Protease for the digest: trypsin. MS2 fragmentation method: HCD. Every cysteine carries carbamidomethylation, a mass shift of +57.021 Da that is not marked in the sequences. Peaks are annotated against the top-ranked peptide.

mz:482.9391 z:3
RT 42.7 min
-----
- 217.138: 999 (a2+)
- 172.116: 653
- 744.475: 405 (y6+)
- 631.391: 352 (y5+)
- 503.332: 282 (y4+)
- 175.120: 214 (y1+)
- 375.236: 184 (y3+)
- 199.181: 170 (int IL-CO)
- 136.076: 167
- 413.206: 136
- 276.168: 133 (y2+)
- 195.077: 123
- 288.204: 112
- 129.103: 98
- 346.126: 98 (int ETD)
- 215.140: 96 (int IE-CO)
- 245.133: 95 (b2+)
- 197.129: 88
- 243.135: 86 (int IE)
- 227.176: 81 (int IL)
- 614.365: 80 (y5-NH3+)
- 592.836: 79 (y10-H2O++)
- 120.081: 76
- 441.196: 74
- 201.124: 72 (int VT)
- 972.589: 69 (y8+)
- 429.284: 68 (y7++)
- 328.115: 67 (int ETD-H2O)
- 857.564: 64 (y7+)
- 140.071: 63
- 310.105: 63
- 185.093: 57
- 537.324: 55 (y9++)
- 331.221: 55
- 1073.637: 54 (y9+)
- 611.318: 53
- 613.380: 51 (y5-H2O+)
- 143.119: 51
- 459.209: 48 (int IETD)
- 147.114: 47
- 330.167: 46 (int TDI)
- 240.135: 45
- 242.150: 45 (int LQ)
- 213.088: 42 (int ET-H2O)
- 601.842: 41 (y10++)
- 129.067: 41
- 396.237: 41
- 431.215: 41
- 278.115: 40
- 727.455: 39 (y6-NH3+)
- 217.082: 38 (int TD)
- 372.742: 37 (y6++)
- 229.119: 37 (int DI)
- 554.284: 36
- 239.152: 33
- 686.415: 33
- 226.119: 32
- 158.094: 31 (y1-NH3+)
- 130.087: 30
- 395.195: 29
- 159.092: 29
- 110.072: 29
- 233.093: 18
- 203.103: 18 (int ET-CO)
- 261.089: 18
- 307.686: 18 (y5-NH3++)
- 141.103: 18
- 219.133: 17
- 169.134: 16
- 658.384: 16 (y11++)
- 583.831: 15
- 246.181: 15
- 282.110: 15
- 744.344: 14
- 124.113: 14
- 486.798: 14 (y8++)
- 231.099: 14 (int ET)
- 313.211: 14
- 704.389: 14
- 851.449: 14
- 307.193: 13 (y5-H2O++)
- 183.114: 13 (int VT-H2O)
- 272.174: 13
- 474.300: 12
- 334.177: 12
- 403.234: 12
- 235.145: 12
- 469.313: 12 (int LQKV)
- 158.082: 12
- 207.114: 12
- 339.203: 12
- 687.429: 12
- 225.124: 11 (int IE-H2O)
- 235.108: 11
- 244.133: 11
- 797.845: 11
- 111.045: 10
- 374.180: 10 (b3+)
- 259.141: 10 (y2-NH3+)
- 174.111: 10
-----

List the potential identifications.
{"MIETDILQKVTR": "99%"}